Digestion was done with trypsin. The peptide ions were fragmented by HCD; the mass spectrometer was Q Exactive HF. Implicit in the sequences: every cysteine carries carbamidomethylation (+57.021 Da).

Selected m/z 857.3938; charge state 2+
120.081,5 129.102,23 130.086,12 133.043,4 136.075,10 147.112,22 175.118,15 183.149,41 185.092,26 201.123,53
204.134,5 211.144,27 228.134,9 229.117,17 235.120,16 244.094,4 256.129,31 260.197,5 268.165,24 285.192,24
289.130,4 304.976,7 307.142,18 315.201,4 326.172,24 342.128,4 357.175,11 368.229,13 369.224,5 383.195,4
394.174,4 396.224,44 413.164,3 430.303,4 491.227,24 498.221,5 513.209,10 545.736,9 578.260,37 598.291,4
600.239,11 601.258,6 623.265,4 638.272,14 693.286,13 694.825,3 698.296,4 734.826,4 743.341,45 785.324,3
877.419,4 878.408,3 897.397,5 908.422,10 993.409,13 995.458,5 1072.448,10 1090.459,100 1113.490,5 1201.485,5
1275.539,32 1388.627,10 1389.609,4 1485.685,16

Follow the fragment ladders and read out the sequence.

The precursor at m/z 857.3938 with charge 2+ has a neutral mass of 1712.773 Da.

y ladder from the C-terminus, baseline water + proton = 19.018:
y1 147.112: +128.094 = K
y2 307.142: +160.030 = C(+57.02)
y3 394.174: +87.032 = S
y4 491.227: +97.053 = P
y5 578.260: +87.033 = S
y6 693.286: +115.026 = D
y8 993.409: +300.123 = a gap that may be H + Y, or N + W (this step gives no order)
y9 1090.459: +97.050 = P
y11 1275.539: +185.080 = a gap that may be A + N, or G + Q (this step gives no order)
y12 1388.627: +113.088 = L/I
y13 1485.685: +97.058 = P
From the last y ion up to MH+: 228.10 = a gap that may be D + L/I, or E + V, or M + P, or N + N (this step gives no order)

b-ion ladder, read starting at the N-terminus, from a single proton (1.007):
b2 229.117: +228.110 = a gap that may be D + L/I, or E + V, or M + P (this step gives no order)
b3 326.172: +97.055 = P

Reading, N- to C-terminus: [gap 228.110]PL[gap 185.080]P[gap 300.123]DSPSCK (unresolved stretches are given as masses). Leu and Ile weigh the same, so both are written L.

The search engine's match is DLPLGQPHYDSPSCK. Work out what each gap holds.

228.110 = DL (calculated 228.111)
185.080 = GQ (calculated 185.080)
300.123 = HY (calculated 300.122)
Whole peptide: calculated 1712.783 Da, measured 1712.773.

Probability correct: 0.99
Peak labels: y1 (147.112), y2 (307.142), y3 (394.174), y4 (491.227), y5 (578.260), y6 (693.286), y8 (993.409), y9 (1090.459), y9++ (545.736), y11 (1275.539), y11++ (638.272), y12 (1388.627), y13 (1485.685), y13++ (743.341), b2 (229.117), b3 (326.172), y1-H2O (129.102), y1-NH3 (130.086), y2-H2O (289.130), y9-H2O (1072.448), y10-NH3 (1201.485), y13-NH3++ (734.826), a2 (201.123), int(LP-CO) (183.149), int(SP) (185.092), int(LP) (211.144), int(PH) (235.120), int(PLG) (268.165), int(PLGQ) (396.224), int(PHYD) (513.209), int(PHYDS) (600.239), Imm-C(cam) (133.043), Imm-Y (136.075)